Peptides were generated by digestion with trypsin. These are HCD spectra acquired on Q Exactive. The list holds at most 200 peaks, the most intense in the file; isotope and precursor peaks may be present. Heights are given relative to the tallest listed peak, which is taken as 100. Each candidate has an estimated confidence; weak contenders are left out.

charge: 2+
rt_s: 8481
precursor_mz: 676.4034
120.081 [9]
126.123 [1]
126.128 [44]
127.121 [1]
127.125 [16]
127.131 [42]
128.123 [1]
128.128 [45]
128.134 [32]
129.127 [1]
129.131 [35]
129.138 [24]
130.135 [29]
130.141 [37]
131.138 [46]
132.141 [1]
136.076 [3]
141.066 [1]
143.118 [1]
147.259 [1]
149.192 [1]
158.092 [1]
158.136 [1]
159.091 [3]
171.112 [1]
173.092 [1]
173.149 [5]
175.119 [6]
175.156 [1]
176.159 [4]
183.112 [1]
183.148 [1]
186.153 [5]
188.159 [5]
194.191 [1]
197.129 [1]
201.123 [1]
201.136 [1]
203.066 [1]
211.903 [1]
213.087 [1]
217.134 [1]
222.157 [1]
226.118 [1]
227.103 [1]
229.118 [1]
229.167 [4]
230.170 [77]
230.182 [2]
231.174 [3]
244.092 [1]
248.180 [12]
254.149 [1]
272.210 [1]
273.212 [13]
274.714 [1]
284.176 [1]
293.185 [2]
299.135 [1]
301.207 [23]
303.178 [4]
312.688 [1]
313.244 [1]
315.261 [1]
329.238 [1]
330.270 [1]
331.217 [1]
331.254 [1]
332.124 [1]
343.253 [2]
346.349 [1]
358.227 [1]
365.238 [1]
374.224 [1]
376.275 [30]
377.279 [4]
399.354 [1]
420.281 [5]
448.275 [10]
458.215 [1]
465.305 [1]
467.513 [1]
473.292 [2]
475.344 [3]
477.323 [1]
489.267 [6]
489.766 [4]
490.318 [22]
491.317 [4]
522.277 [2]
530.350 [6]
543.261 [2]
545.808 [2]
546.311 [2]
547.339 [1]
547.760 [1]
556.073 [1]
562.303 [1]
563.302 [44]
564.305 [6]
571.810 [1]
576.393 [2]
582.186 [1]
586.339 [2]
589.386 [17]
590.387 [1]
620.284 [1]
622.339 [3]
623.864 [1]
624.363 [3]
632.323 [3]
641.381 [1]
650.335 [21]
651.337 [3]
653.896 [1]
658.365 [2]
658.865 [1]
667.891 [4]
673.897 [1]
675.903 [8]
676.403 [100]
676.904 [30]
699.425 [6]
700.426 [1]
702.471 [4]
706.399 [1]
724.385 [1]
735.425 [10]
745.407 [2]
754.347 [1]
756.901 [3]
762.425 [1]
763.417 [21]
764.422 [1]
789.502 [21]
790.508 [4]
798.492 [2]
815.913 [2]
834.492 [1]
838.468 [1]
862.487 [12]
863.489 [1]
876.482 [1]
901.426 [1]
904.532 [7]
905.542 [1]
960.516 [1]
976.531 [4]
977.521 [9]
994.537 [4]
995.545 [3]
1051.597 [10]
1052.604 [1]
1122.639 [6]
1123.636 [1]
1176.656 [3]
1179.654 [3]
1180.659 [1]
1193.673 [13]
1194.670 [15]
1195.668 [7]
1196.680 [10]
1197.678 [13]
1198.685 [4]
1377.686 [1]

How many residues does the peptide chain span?
Peptide length = 8 residues.

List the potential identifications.
[+229.1629]-AFDSIVNK[+229.1629] (prob. 0.99)

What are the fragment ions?
120.08 (imm F), 126.12 (reporter ion), 126.13 (reporter ion), 127.12 (reporter ion), 127.13 (reporter ion), 127.13 (reporter ion), 128.12 (reporter ion), 128.13 (reporter ion), 128.13 (reporter ion), 129.13 (reporter ion), 129.13 (reporter ion), 129.14 (reporter ion), 130.14 (reporter ion), 130.14 (reporter ion), 131.14 (reporter ion), 132.14 (reporter ion M+1), 183.11 (int. SI-H2O), 201.12 (int. SI), 203.07 (int. DS), 230.17 (intact tag), 231.17 (intact tag M+1), 273.21 (a1), 301.21 (b1), 376.28 (y1), 377.28 (y1 M+1), 420.28 (a2), 448.28 (b2), 473.29 (y2-NH3), 490.32 (y2), 491.32 (y2 M+1), 563.30 (b3), 564.31 (b3 M+1), 589.39 (y3), 590.39 (y3 M+1), 622.34 (a4), 632.32 (b4-H2O), 650.34 (b4), 651.34 (b4 M+1), 667.89 (precursor-NH3++), 676.40 (precursor++), 676.90 (precursor++ M+1), 702.47 (y4), 735.43 (a5), 745.41 (b5-H2O), 763.42 (b5), 764.42 (b5 M+1), 789.50 (y5), 790.51 (y5 M+1), 834.49 (a6), 862.49 (b6), 863.49 (b6 M+1), 904.53 (y6), 905.54 (y6 M+1), 976.53 (b7), 1051.60 (y7), 1052.60 (y7 M+1)

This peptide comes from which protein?
Dedicator of cytokinesis protein 8 (DOCK8, Q8NF50), residues 1778 to 1785.